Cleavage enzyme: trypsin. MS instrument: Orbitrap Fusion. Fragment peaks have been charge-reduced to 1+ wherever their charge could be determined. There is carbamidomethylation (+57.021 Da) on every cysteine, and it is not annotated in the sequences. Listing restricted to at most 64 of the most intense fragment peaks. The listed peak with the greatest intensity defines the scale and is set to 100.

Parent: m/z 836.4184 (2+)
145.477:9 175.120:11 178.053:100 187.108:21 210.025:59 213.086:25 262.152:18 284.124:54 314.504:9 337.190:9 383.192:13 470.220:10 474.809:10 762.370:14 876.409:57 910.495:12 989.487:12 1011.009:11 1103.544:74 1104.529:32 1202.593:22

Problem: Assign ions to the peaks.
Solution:
  175.120 y1+
  262.152 y2+
  762.370 y7+
  876.409 y8+
  989.487 y9+
  1103.544 y10+
  1202.593 y11+
  187.108 b2+
  470.220 b5+
  213.086 internal PD
  284.124 internal PDA
  383.192 internal PDAV

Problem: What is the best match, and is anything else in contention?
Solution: VSPDAVNINSNAEVSR
Confidence: high, 99%

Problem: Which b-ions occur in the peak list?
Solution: b2 and b5.

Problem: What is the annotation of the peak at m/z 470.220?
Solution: m/z 470.220 is assigned as b5+, that is, the first 5 residues (VSPDA), charge 1+.